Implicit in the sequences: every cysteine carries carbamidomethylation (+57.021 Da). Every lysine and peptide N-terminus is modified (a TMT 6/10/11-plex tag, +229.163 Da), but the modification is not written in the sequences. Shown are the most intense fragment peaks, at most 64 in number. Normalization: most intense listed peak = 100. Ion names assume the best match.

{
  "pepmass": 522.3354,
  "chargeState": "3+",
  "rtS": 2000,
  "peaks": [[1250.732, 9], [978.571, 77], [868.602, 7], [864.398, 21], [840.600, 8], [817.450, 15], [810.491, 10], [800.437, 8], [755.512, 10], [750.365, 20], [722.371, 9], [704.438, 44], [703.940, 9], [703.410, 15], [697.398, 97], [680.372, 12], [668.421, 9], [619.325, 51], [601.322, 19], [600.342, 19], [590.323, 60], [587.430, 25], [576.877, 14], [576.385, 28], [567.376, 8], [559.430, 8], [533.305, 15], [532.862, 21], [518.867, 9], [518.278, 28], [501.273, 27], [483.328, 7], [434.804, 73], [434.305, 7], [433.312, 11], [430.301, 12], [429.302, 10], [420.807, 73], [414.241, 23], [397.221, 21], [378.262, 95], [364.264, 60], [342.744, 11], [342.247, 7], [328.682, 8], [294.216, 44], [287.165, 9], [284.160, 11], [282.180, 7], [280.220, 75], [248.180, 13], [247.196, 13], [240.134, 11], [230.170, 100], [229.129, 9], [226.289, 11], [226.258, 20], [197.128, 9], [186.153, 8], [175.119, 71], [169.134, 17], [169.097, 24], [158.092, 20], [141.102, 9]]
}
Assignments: 175.119 [y1], 414.241 [y4], 501.273 [y5], 600.342 [y6], 697.398 [y7], 810.491 [y8], 978.571 [y10], 587.430 [b1], 294.216 [b1^2], 342.744 [b2^2], 755.512 [b3], 378.262 [b3^2], 868.602 [b4], 434.804 [b4^2], 483.328 [b5^2], 532.862 [b6^2], 576.385 [b7^2], 158.092 [y1-NH3], 229.129 [y2-NH3], 397.221 [y4-NH3], 680.372 [y7-NH3], 567.376 [b7-H2O^2], 559.430 [a1], 840.600 [a4], 141.102 [int PA-CO], 169.097 [int PA], 169.134 [int PV-CO], 197.128 [int PV], 240.134 [int PAA], 282.180 [int PAL], 284.160 [int PVS], 230.170 [whole tag]
Match: KPALPVSPAAR
Match confidence: near certain
Formula: C66[13C]8H127N17[15N]2O17
Calculated monoisotopic mass: 1563.9866 Da
Error: -1.4 ppm
Bonds covered: 8 of 10
Source protein: Kanadaptin (SLC4A1AP, Q9BWU0)
Location: 22-32
Organism: Homo sapiens
Observed mass: 1563.984 Da
Residues whose order the peaks leave open: P8-A10

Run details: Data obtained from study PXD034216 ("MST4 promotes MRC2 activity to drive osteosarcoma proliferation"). Taxon: Homo sapiens. Conditions of this sample: strain: SaOS-2; material: osteosarcoma cells; tmt mix: MST4 overexpression and empty vector control, three replicates each. The protease used was trypsin. MS2 spectra: HCD, acquired on Orbitrap Fusion.